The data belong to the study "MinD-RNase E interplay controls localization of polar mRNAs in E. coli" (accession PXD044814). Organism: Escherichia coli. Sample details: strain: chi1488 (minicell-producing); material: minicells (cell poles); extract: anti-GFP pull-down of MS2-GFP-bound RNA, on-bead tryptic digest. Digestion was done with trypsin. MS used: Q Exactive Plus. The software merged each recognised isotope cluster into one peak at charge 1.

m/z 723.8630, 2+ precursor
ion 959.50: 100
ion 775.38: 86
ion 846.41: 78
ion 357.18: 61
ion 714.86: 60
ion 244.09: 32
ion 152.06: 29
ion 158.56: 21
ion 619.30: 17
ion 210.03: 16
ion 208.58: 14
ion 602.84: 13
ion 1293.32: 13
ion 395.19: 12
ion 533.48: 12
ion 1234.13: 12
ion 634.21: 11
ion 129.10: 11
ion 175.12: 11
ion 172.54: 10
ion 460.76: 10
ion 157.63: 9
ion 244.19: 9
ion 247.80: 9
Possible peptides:
#1 QDLMLAGVIC(cam)GNR	0.99
Formula: C59H103N19O19S2
Precursor error: -0.3 ppm
Protein's organism: Escherichia coli
Fragment annotation:
m/z 959.50: y9
m/z 775.38: y7
m/z 846.41: y8
m/z 357.18: b3
m/z 714.86: parent-H2O²⁺
m/z 244.09: b2
m/z 619.30: y5
m/z 175.12: y1